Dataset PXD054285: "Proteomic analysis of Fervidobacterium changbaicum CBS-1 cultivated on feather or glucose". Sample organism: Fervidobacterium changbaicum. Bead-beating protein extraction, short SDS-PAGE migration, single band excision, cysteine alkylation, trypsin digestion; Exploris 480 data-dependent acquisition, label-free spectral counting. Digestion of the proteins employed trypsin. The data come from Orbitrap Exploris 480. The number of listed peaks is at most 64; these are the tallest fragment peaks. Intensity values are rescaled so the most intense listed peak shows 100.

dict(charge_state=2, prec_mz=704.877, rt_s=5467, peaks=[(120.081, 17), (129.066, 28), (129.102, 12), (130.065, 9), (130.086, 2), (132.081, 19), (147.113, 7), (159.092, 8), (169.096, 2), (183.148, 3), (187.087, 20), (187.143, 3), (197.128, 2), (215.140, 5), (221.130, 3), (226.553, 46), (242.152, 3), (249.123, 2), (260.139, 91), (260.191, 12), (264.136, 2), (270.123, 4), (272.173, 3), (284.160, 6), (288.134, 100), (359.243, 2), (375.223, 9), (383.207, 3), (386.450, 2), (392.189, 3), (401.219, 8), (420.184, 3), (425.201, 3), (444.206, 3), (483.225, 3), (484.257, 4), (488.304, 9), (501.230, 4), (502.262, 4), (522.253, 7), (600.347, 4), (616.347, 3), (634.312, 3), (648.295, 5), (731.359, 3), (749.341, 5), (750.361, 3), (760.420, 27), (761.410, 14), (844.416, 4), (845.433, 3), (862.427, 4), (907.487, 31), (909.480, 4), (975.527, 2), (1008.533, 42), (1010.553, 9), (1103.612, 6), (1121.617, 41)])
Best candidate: TWLTFGSQLDLK
Confidence in the match: 99%
Modified residues: none; Formula: C66H101N15O19; Calculated monoisotopic mass: 1407.7398 Da; Intensity explained: 65%; Bond coverage: 7 of 11; Organism: Fervidobacterium changbaicum; Neutral mass: 1407.739 Da; Residues whose order the peaks leave open: T1-W2, G6-Q8, D10-L11
Fragment matches: 147.113 [y1]; 375.223 [y3]; 488.304 [y4]; 760.420 [y7]; 907.487 [y8]; 1008.533 [y9]; 1121.617 [y10]; 288.134 [b2]; 401.219 [b3]; 502.262 [b4]; 129.102 [y1-18]; 130.086 [y1-17]; 1103.612 [y10-18]; 270.123 [b2-18]; 383.207 [b3-18]; 484.257 [b4-18]; 260.139 [a2]; 187.143 [internal LT-28]; 197.128 [internal LT-18]; 215.140 [internal LT]; 221.130 [internal TF-28]; 249.123 [internal TF]; 420.184 [internal FGSQ]; 444.206 [internal SQLD]; 120.081 [F immonium]; 159.092 [W immonium]